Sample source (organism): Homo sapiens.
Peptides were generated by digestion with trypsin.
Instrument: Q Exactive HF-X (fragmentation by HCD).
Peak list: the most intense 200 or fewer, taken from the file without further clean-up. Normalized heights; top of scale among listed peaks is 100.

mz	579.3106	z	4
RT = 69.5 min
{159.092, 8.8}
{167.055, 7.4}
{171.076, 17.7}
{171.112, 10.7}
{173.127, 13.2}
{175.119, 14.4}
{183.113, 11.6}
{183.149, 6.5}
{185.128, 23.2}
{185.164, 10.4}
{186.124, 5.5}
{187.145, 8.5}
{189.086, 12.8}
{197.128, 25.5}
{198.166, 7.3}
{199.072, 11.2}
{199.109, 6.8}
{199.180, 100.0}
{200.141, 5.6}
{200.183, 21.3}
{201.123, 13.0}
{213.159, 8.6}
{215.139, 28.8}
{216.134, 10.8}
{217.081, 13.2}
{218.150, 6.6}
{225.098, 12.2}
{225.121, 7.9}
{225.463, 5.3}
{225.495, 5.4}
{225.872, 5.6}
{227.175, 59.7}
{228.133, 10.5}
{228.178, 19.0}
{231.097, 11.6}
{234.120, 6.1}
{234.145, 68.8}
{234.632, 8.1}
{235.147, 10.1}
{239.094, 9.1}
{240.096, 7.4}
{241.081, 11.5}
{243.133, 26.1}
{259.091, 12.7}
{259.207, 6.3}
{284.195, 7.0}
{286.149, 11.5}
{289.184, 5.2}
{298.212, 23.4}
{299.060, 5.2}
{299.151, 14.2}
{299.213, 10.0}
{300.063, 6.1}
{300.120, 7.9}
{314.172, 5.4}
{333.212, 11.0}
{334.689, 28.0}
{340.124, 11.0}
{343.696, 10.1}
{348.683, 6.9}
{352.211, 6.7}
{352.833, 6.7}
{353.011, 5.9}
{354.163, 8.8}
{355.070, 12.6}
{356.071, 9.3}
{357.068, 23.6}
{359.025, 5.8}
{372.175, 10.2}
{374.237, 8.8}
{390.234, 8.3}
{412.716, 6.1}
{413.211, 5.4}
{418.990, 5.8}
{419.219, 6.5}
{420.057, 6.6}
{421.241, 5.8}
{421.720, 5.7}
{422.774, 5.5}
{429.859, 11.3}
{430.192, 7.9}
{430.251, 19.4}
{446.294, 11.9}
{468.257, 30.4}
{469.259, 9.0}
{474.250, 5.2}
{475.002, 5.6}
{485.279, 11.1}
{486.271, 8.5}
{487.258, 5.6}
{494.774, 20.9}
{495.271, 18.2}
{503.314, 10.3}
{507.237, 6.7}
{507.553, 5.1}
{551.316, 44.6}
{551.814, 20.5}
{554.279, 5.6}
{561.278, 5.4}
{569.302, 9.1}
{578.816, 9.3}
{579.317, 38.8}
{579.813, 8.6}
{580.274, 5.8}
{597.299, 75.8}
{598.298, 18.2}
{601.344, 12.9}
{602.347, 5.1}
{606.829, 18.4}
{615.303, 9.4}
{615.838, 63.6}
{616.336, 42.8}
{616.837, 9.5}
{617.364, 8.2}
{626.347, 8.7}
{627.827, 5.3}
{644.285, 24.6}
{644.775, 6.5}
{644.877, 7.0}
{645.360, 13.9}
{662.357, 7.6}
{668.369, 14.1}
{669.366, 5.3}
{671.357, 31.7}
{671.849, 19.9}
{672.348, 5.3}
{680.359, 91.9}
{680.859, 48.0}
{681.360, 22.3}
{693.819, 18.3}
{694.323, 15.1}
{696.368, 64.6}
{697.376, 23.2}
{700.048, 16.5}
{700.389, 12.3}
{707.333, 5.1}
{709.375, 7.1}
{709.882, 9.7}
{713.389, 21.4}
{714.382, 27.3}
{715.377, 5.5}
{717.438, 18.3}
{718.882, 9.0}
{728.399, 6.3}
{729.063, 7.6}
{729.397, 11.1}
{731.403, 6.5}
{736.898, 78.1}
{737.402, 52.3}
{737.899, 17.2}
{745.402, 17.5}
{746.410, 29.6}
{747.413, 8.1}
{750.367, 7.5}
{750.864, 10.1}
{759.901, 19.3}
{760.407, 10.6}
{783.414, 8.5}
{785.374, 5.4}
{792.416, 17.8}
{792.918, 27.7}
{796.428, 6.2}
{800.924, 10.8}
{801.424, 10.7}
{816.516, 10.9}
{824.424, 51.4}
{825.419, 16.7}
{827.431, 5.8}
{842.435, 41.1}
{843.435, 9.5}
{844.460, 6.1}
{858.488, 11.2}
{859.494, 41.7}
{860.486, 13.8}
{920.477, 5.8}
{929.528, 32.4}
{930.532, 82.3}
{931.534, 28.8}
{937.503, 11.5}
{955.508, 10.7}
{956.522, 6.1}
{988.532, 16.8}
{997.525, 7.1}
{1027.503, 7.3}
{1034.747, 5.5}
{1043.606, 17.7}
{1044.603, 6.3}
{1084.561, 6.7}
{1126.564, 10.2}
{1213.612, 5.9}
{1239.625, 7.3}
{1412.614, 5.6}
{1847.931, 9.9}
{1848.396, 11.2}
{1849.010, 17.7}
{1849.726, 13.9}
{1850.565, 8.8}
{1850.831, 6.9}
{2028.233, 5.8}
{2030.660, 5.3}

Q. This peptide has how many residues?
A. 20 residues long.

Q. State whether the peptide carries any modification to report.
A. No, none.

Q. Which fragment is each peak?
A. internal-SL-CO at 173.127, internal-SL-H2O at 183.113, internal-LV-CO at 185.164, a2 at 189.086, b2-H2O at 199.072, internal-VQ-CO at 200.141, internal-SL at 201.123, internal-LV at 213.159, y4-NH3 2+ at 215.139, y2-H2O at 216.134, b2 at 217.081, internal-LE-H2O at 225.121, internal-VQ at 228.133, internal-EE-CO at 231.097, y2 at 234.145, b4-H2O 2+ at 234.632, y2 iso1 at 235.147, internal-EE-H2O at 241.081, internal-LE at 243.133, internal-EE at 259.091, internal-RE at 286.149, b5-H2O 2+ at 299.151, internal-LEA at 314.172, y3 at 333.212, b6-H2O 2+ at 348.683, internal-LEE-H2O at 354.163, internal-LEE at 372.175, b7-H2O 2+ at 412.716, b7-NH3 2+ at 413.211, y8-H2O 2+ at 421.241, b7 2+ at 421.720, y8 2+ at 430.251, y4 at 446.294, b4-H2O at 468.257, b4-H2O iso1 at 469.259, b4 at 486.271, y9 2+ at 494.774, y9 2+ iso1 at 495.271, y10 2+ at 551.316, y10 2+ iso1 at 551.814, b5-H2O at 597.299, b5-H2O iso1 at 598.298, y11-H2O 2+ at 606.829, b5 at 615.303, y11 2+ at 615.838, y11 2+ iso1 at 616.336, y11 2+ iso2 at 616.837, y17 3+ at 662.357, y12-H2O 2+ at 671.357, y12-NH3 2+ at 671.849, y12-NH3 2+ iso1 at 672.348, y12 2+ at 680.359, y12 2+ iso1 at 680.859, y12 2+ iso2 at 681.360, b6-H2O at 696.368, b6-H2O iso1 at 697.376, y18 3+ at 700.048, y18 3+ iso1 at 700.389, b6 at 714.382, y6 at 717.438, y13-NH3 2+ at 728.399, y19 3+ at 729.063, y19 3+ iso1 at 729.397, y13 2+ at 736.898, y13 2+ iso1 at 737.402, y13 2+ iso2 at 737.899, y14-NH3 2+ at 792.416, y14-NH3 2+ iso1 at 792.918, y14 2+ at 800.924, y14 2+ iso1 at 801.424, b7-H2O at 824.424, b7 at 842.435, b7 iso1 at 843.435, y8 at 859.494, b8-H2O at 937.503, b8 at 955.508, y9 at 988.532, b9 at 1084.561, b10 at 1213.612

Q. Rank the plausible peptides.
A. ESLREVQLEELEAARDLVSK
Confidence: secure
Likely co-fragmented peptide: ILAIELENLK, charge 2, m/z 578.35; its peaks: b2 at 227.175, b3 at 298.212, y3 at 374.237, y6 at 745.402, y7 at 858.488, y8 at 929.528